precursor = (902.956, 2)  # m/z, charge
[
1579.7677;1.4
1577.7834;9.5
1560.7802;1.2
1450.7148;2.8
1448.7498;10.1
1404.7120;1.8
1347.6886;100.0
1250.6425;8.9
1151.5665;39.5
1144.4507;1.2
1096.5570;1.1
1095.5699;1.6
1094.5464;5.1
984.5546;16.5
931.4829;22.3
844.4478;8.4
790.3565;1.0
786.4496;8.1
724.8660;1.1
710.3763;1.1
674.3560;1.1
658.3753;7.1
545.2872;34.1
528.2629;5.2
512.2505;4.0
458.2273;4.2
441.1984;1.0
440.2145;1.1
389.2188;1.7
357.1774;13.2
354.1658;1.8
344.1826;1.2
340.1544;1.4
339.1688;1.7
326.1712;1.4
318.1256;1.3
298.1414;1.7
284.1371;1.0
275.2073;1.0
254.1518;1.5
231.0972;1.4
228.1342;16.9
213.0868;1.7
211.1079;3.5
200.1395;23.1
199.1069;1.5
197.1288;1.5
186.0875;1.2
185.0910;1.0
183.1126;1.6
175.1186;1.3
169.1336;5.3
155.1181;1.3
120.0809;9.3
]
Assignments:
175.1186,y(1)+ +R
545.2872,y(4)+ +PLC[+57.0215]
658.3753,y(5)+ +L
844.4478,y(6)+ +W
931.4829,y(7)+ +S
1094.5464,y(8)+ +Y
1151.5665,y(9)+ +G
1250.6425,y(10)+ +V
1347.6886,y(11)+ +P
674.3560,y(11)++
1448.7498,y(12)+ +T
724.8660,y(12)++
1577.7834,y(13)+ +E
228.1342,b(2)+ +NL
357.1774,b(3)+ +E
458.2273,b(4)+ +T
318.1256,y(2)-NH3+
528.2629,y(4)-NH3+
1560.7802,y(13)-NH3+
211.1079,b(2)-NH3+
339.1688,b(3)-H2O+
340.1544,b(3)-NH3+
440.2145,b(4)-H2O+
441.1984,b(4)-NH3+
200.1395,a(2)+
169.1336,int PV-CO
197.1288,int PV
199.1069,int TP
213.0868,int ET-H2O
231.0972,int ET
254.1518,int PVG
326.1712,int LET-H2O
344.1826,int LET
Top candidate: NLETPVGYSWLPLC[+57.0215]R 99%
Calculated mass: 1803.8978 Da
Share of listed intensity explained: 84%
Backbone bonds with an ion: 11 of 14
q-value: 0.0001
Neutral mass: 1803.897 Da
Order taken from the database: N1-L2, P12-C14

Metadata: Species in the dataset: Spodoptera frugiperda and Trichoplusia ni. The sample: strain: High Five; material: cells; extract: tryptic peptides, high pH reversed-phase prefractionated; method: MaxQuant Andromeda peak list, HCD FTMS. The digesting enzyme was trypsin. Peaks come from MaxQuant's processed lists, in which most multiply charged fragments are given as 1+.